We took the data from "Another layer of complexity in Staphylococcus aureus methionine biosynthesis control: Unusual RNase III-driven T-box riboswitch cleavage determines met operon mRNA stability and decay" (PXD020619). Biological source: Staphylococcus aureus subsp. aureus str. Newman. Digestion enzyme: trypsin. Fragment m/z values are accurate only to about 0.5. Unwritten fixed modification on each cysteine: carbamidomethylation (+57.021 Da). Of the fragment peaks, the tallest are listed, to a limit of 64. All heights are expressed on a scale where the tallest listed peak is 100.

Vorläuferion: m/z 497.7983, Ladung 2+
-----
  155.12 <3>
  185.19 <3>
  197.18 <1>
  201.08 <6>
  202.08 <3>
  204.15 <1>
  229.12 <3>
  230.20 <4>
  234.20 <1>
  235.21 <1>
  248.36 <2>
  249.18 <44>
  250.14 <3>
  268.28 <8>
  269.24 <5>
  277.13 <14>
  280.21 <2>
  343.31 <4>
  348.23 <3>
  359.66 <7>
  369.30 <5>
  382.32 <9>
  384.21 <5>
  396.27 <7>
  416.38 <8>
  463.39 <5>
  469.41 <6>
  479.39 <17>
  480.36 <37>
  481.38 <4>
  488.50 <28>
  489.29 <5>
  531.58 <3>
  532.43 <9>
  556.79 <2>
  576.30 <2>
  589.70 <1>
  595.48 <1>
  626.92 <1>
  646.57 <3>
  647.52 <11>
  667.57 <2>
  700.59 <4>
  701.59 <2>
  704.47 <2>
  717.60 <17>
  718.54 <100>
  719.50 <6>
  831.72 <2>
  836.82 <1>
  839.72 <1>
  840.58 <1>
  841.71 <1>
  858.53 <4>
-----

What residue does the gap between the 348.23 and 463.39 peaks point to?
The difference is 115.16, which corresponds to aspartate (D), residue mass 115.03.

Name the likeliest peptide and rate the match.
YIADIQK(+8)K(+8), confident

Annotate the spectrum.
155.12 (y1), 249.18 (a2), 277.13 (b2), 348.23 (b3), 416.38 (y7^2+), 463.39 (b4), 532.43 (y4), 647.52 (y5), 700.59 (y6-18), 704.47 (b6), 718.54 (y6), 719.50 (y6 M+1), 831.72 (y7), 840.58 (b7)